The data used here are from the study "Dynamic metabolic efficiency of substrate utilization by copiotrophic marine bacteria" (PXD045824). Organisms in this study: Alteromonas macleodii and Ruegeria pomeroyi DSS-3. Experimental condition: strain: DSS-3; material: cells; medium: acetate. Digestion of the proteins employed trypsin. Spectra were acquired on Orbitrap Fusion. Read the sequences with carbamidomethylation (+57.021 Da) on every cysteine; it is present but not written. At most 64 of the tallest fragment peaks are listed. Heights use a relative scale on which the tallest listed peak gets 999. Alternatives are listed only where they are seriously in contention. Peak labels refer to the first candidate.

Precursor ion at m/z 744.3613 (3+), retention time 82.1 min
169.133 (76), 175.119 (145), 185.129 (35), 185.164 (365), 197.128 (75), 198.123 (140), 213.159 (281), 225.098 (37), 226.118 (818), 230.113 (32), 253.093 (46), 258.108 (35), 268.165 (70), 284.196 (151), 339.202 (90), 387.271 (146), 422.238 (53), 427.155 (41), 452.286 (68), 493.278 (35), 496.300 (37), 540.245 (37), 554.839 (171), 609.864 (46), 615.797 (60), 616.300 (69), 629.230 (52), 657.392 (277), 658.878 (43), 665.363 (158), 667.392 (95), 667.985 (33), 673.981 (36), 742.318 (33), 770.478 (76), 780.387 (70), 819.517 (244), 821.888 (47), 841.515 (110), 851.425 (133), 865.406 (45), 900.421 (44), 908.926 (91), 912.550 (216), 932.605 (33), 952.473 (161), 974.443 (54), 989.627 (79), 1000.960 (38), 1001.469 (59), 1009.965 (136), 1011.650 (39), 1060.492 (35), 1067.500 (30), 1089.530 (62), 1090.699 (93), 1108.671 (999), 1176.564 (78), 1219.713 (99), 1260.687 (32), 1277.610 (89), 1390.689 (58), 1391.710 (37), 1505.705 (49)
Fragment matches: 185.164 (a2+), 213.159 (b2+), 952.473 (y8+), 665.363 (y5+), 284.196 (b3+), 387.271 (y3+), 175.119 (y1+), 1009.965 (y18++), 851.425 (y7+), 908.926 (y16++), 1277.610 (y11+), 1176.564 (y10+), 780.387 (y6+), 1089.530 (y9+), 1001.469 (y18-H2O++ iso1), 1390.689 (y12+), 974.443 (y17++), 821.888 (y14++), 900.421 (y16-NH3++), 427.155 (internal SSHD), 1000.960 (y18-H2O++)
First choice: VLAMSSHDLTSHTADYDIVR
Estimated confidence: almost certain
Mods: none
Formula: C95H151N27O33S
Calculated monoisotopic mass: 2230.0688 Da
Precursor mass error: -3.0 ppm
Explained intensity: 33%
Bonds covered: 14 of 19
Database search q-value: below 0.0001
Source protein: UDP-N-acetylglucosamine 1-carboxyvinyltransferase (murA, Q5LL90)
Residues: 72-91
Organism: Ruegeria pomeroyi
Residues the ladder does not order: V1-L2, H7-D8, Y16-D17, I18-V19